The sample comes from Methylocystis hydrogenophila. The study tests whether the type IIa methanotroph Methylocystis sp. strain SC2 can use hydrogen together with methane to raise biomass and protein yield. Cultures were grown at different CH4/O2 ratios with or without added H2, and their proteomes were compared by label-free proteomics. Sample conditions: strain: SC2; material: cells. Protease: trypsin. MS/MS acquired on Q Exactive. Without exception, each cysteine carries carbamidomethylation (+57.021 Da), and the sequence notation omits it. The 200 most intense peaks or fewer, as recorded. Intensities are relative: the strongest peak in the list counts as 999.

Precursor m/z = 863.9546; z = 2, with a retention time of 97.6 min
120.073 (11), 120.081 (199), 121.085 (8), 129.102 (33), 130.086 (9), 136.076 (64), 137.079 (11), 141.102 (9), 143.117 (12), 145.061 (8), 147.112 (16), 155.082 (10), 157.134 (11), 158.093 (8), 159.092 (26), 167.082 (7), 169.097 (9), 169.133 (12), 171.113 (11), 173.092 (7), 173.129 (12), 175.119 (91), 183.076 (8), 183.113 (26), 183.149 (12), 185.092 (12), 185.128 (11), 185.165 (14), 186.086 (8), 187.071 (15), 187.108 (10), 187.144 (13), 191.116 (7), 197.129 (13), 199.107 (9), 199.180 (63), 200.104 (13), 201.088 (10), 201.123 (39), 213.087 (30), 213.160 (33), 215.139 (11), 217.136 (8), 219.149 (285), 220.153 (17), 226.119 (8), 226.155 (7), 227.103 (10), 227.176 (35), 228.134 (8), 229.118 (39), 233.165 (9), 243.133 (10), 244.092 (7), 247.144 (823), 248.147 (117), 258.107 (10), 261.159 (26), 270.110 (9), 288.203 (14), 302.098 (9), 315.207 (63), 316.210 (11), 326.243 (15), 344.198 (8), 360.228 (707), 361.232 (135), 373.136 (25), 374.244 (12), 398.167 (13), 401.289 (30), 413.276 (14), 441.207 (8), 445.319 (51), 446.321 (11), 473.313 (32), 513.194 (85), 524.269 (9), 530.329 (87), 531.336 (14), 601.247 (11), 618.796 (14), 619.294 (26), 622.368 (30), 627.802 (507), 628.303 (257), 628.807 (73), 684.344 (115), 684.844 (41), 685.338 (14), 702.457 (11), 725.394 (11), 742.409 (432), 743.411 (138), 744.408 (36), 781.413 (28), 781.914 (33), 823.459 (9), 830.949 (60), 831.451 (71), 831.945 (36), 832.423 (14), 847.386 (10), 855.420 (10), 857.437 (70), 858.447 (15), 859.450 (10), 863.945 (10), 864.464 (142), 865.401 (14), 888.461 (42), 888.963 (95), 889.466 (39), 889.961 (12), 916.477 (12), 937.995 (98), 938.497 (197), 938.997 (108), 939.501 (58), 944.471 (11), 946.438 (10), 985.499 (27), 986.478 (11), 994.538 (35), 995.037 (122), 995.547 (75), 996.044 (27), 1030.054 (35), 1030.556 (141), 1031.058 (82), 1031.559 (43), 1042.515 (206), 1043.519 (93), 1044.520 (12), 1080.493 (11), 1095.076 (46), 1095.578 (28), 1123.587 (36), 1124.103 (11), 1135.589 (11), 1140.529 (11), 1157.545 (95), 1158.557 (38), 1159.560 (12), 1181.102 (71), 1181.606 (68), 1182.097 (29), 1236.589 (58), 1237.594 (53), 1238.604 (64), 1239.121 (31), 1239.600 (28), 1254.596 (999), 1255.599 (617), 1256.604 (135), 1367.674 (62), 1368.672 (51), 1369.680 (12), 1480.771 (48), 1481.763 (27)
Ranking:
#1 FVLLPDGQDPDELLR (99%)
Modifications: none; Formula: C78H123N19O25; Bonds covered: 12 of 14; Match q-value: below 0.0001; Source protein: DNA primase (dnaG, A0A3G8M0K9); Position in protein: 335-349; Order taken from the database: F1-V2, P10-D11
Fragment ions:
175.119  y1
288.203  y2
401.289  y3
530.329  y4
857.437  y7
1042.515  y9
1157.545  y10
1254.596  y11
627.802  y11^2
1367.674  y12
684.344  y12^2
1480.771  y13
247.144  b2
360.228  b3
473.313  b4
742.409  b7
985.499  b9
158.093  y1-NH3
1236.589  y11-H2O
618.796  y11-H2O^2
619.294  y11-NH3^2
781.413  y14-H2O^2
781.914  y14-NH3^2
219.149  a2
445.319  a4
185.092  int(PD-CO)
185.165  int(VL-CO)
186.086  int(GQ)
199.180  int(LL-CO)
213.087  int(PD)
213.160  int(VL)
215.139  int(EL-CO)
227.176  int(LL)
243.133  int(EL)
244.092  int(QD)
270.110  int(PDG)
326.243  int(VLL)
398.167  int(PDGQ)
513.194  int(PDGQD)
120.081  imm F
121.085  imm F iso1
220.153  a2 iso1
248.147  b2 iso1
361.232  b3 iso1
446.321  a4 iso1
531.336  y4 iso1
628.303  y11^2 iso1
628.807  y11^2 iso2
684.844  y12^2 iso1
743.411  b7 iso1
744.408  b7 iso2
858.447  y7 iso1
859.450  y7 iso2
1043.519  y9 iso1
1044.520  y9 iso2
1158.557  y10 iso1
1159.560  y10 iso2
1237.594  y11-H2O iso1
1238.604  y11-H2O iso2
1239.600  y11-H2O iso3
1255.599  y11 iso1
1256.604  y11 iso2
1368.672  y12 iso1
1369.680  y12 iso2
1481.763  y13 iso1